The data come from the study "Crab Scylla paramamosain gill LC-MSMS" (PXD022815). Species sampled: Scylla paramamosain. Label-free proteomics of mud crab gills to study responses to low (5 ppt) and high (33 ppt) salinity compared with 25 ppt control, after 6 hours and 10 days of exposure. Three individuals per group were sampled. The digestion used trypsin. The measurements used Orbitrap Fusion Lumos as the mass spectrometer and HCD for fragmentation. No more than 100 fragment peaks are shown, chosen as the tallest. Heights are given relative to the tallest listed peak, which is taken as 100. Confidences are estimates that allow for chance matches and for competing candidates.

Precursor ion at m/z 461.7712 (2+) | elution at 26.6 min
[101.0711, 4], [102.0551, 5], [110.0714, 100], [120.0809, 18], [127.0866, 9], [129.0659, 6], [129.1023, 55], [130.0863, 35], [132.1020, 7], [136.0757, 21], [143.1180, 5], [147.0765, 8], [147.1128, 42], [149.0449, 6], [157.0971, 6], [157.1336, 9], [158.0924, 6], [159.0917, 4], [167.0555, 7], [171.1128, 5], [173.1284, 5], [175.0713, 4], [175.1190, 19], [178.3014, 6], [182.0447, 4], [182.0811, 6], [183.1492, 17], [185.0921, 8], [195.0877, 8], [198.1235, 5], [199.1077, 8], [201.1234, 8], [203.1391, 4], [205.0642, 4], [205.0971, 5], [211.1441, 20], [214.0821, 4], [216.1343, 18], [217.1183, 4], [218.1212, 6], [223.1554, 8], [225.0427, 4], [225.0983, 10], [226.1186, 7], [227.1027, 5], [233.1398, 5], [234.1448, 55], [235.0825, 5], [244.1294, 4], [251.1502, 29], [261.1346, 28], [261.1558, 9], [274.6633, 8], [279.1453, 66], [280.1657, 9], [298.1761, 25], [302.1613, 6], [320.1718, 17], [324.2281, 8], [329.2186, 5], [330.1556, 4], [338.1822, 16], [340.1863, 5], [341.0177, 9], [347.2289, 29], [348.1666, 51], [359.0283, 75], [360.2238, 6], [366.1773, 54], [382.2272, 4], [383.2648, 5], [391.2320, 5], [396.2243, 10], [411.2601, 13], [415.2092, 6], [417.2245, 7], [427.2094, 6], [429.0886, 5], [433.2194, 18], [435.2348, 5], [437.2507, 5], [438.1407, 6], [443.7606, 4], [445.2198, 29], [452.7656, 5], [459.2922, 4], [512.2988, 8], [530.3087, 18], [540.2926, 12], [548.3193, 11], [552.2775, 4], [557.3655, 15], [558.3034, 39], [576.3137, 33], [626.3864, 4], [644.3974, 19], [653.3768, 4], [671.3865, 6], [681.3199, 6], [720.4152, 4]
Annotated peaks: {"110.0714": "H immonium", "129.1023": "y1-H2O", "130.0863": "y1-NH3", "147.1128": "y1", "157.0971": "internal-SP-CO", "173.1284": "internal-LS-CO", "183.1492": "internal-PI-CO", "185.0921": "internal-SP", "201.1234": "internal-LS", "211.1441": "internal-PI", "216.1343": "y2-H2O", "217.1183": "y2-NH3", "225.0983": "internal-HS", "234.1448": "y2", "251.1502": "a2", "261.1346": "b2-H2O", "279.1453": "b2", "280.1657": "internal-SPI-H2O", "298.1761": "internal-SPI", "324.2281": "internal-PIL", "329.2186": "y3-H2O", "338.1822": "a3", "347.2289": "y3", "348.1666": "b3-H2O", "366.1773": "b3", "382.2272": "y7-H2O++", "391.2320": "y7++", "411.2601": "internal-SPIL", "435.2348": "internal-HSPI", "445.2198": "b4-H2O", "452.7656": "prec-H2O++", "548.3193": "a5", "557.3655": "y5", "558.3034": "b5-H2O", "576.3137": "b5", "626.3864": "y6-H2O", "644.3974": "y6", "671.3865": "b6-H2O"}
Candidate: (fo)-IHSPILSK
ID confidence: fairly confident, 90%
Mods: formylation on the N-terminus
Elemental formula: C42H71N11O12
Mass error: -0.6 ppm
Intensity explained: 63%
Cleavages seen: 6 of 7
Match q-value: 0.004
Order taken from the database: P4-I5